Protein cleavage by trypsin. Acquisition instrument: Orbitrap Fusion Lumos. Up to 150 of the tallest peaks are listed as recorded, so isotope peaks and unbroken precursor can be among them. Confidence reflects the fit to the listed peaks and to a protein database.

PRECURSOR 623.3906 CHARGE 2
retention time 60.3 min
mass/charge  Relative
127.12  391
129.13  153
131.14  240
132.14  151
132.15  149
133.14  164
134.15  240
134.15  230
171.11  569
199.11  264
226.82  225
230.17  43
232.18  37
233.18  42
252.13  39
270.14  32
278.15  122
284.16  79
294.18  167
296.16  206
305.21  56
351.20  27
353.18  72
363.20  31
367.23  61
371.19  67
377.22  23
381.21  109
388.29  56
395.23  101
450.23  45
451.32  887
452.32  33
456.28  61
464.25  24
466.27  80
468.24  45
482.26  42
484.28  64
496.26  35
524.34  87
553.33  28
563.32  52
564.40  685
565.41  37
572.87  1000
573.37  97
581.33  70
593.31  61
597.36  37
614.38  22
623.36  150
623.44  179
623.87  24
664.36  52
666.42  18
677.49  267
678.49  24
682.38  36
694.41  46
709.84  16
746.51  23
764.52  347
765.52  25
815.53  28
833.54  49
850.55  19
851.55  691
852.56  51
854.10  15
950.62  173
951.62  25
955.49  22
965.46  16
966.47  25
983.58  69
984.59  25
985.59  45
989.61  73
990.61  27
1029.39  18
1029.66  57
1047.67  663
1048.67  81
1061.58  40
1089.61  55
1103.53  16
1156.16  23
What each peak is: reporter ion at 127.12 | reporter ion at 129.13 | reporter ion at 131.14 | reporter ion at 132.14 | reporter ion at 132.15 | reporter ion at 133.14 | reporter ion at 134.15 | reporter ion at 134.15 | a(2) at 171.11 | b(2) at 199.11 | b(3)-H2O at 278.15 | internal PVS at 284.16 | internal PPV at 294.18 | b(3) at 296.16 | tag ion at 305.21 | a(4) at 367.23 | internal PVSS at 371.19 | b(4)-H2O at 377.22 | internal PPVS at 381.21 | b(4) at 395.23 | y(1) at 451.32 | y(1) isotope at 452.32 | b(5)-H2O at 464.25 | internal PPVSS at 468.24 | b(5) at 482.26 | internal PVSSL at 484.28 | y(7)++ at 524.34 | y(2) at 564.40 | y(2) isotope at 565.41 | y(8)++ at 572.87 | y(8)++ isotope at 573.37 | internal PPVSSL at 581.33 | internal PVSSLI at 597.36 | precursor-H2O++ at 614.38 | b(7)-H2O at 664.36 | y(3) at 677.49 | y(3) isotope at 678.49 | b(7) at 682.38 | y(4)-H2O at 746.51 | y(4) at 764.52 | y(4) isotope at 765.52 | y(5)-H2O at 833.54 | y(5) at 851.55 | y(5) isotope at 852.56 | y(6) at 950.62 | y(6) isotope at 951.62 | y(7)-H2O at 1029.66 | y(7) at 1047.67 | y(7) isotope at 1048.67
Putative peptide: TPPVSSLIK[TMTpro] (0.99)
Error: +0.1 ppm; Bonds covered: 8 of 8; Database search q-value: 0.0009; Protein: Large ribosomal subunit protein uL11 (rplK, P62432); Neutral mass: 1244.767 Da; Order taken from the database: none